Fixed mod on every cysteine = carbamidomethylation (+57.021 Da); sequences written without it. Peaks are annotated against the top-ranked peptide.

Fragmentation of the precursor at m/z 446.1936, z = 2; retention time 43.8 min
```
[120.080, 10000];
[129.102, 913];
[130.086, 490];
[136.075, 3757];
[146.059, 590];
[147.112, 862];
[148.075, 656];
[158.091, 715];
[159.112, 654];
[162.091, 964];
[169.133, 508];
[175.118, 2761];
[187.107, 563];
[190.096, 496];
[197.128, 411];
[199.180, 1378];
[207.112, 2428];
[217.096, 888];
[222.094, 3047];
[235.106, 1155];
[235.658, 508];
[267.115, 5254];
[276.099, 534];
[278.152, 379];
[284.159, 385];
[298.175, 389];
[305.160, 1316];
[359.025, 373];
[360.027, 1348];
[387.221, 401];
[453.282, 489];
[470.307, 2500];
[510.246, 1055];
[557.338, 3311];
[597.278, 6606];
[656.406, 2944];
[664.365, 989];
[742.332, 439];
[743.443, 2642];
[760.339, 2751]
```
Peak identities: 175.12 y1; 510.25 y4; 597.28 y5; 760.34 y6; 158.09 y1-NH3; 305.16 y2-NH3; 742.33 y6-H2O; 267.12 a2; 276.10 internal SGM; 120.08 Imm-F; 136.08 Imm-Y
Call: MYSGMFR, very strong
Formula: C39H58N10O10S2 | Calculated monoisotopic mass: 890.3779 Da | Precursor mass error: -5.9 ppm | Intensity explained: 52% | Cleavages seen: 4 of 6 | Species: Mus musculus
Another precursor seems to contribute: FSVSPVVR/2 at m/z 445.76, with 235.11 b2; 470.31 y4; 557.34 y5; 656.41 y6; 743.44 y7

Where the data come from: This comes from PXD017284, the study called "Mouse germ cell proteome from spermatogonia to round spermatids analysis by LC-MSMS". The sample was taken from Mus musculus. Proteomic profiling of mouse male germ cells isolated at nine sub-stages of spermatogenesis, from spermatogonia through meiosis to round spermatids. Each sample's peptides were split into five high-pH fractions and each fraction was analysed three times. Sample details: material: male germ cells; fraction: fraction 5. Peptides were generated by digestion with trypsin. Recorded with HCD fragmentation (instrument: Q Exactive HF).